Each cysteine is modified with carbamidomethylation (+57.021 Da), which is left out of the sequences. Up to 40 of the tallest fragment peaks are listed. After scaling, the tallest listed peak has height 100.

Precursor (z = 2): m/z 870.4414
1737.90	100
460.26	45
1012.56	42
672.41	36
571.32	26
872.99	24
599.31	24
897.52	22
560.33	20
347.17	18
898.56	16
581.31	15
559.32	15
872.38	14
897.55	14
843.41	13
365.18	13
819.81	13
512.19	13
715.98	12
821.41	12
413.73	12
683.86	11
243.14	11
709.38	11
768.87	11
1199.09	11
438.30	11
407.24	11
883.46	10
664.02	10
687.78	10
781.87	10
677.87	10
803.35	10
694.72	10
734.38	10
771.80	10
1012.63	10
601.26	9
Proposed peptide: ELLNEEDPQLVIDGR, probability 0.99
Formula: C74H122N20O28
Mass error: -3.2 ppm
Explained intensity: 34%
Cleavages seen: 8 of 14
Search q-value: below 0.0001
Measured neutral mass: 1738.868 Da
Stretches of unproven order: E1-L2, L3-E5, P8-Q9, D13-R15
Annotation:
b2+: 243.14
y3+: 347.17
y4+: 460.26
y5+: 559.32
b5-H2O+: 581.31
b5+: 599.31
y6+: 672.41
y12-H2O++: 683.86
y8+: 897.52
y9+: 1012.56

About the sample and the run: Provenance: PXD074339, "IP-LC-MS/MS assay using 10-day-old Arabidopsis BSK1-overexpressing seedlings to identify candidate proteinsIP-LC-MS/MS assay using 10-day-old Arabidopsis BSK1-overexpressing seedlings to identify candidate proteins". Sample species: Arabidopsis thaliana. Conditions of this sample: material: seedlings; time: 10 days; extract: anti-GFP immunoprecipitation. Digested with trypsin. Instrument: timsTOF Pro; fragmentation: CID.